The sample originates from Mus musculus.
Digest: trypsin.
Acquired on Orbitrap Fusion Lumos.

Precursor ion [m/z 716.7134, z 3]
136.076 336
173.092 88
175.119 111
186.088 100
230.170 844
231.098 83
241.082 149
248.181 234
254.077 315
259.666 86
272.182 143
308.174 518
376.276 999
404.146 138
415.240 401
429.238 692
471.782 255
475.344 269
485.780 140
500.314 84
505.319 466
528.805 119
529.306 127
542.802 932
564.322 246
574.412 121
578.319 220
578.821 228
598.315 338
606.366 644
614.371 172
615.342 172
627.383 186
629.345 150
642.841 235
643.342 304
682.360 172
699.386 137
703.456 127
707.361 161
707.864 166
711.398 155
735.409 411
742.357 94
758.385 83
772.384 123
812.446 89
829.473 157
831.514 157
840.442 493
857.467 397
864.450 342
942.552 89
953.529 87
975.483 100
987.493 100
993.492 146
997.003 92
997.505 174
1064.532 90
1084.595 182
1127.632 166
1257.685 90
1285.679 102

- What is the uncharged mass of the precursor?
  2147.118 Da, found by subtracting 1.00728 from the m/z and multiplying the difference by 3.

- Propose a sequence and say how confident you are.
  [TMT6plex]-NRDLEINAEEETEK[TMT6plex] (prob. 0.99)

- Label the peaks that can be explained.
    186.088 NA internal
  230.170 tag ion
  231.098 ET internal
  308.174 b3^2+
  376.276 y1
  429.238 b5^2+
  485.780 b6^2+
  500.314 b2
  505.319 y2
  542.802 b7^2+
  578.319 b8^2+
  578.821 b8^2+ isotope
  598.315 b3-NH3
  606.366 y3
  615.342 b3
  642.841 b9^2+
  643.342 b9^2+ isotope
  707.361 b10^2+
  707.864 b10^2+ isotope
  711.398 b4-NH3
  735.409 y4
  758.385 y11-H2O^2+
  829.473 a5
  840.442 b5-NH3
  857.467 b5
  864.450 y5
  953.529 b6-NH3
  975.483 y6-H2O
  993.492 y6
  1064.532 y7
  1084.595 b7

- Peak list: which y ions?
  y1, y2, y3, y4, y5, y6 and y7.

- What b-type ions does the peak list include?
  b2, b3, b5, b6, b7, b8, b9 and b10.

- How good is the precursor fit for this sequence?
  The error is +3.3 ppm, given a calculated m/z of 716.7110.